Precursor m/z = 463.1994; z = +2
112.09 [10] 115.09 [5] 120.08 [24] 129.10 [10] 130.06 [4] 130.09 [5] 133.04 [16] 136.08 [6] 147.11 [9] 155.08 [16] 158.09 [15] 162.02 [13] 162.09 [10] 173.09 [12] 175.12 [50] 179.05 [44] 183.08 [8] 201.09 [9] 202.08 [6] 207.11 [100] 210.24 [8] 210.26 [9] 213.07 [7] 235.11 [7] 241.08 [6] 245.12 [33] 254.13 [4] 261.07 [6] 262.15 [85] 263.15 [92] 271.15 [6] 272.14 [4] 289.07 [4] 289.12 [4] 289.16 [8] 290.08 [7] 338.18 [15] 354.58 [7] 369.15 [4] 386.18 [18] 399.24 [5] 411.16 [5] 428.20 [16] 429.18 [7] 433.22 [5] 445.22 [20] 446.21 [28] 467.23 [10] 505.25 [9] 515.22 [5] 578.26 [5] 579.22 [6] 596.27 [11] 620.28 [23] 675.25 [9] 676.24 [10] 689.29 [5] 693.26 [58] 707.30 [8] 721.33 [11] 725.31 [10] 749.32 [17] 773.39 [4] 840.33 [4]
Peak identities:
y1 +R	175.12
y2 +Y	338.18
y3 +E	467.23
y4 +E	596.27
y5 +E	725.31
b2 +EA	201.09
y1-NH3	158.09
y4-H2O	578.26
y5-H2O	707.30
b2-H2O	183.08
a2	173.09
imm R-NH3	112.09
imm Y	136.08
Leading candidate: EAEEEYR
Certainty: 99%
Calculated mass: 924.3825 Da
Error: +1.9 ppm
Cleavages seen: 5 of 6
Protein: Putative RNA-binding protein Luc7-like 1 (LUC7L, Q9NQ29)
Protein positions: 168-174
Species: Homo sapiens
Neutral mass: 924.384 Da

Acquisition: Origin (species): Homo sapiens. Proteins were subjected to digestion with trypsin. Acquisition details: instrument LTQ Orbitrap, fragmentation HCD.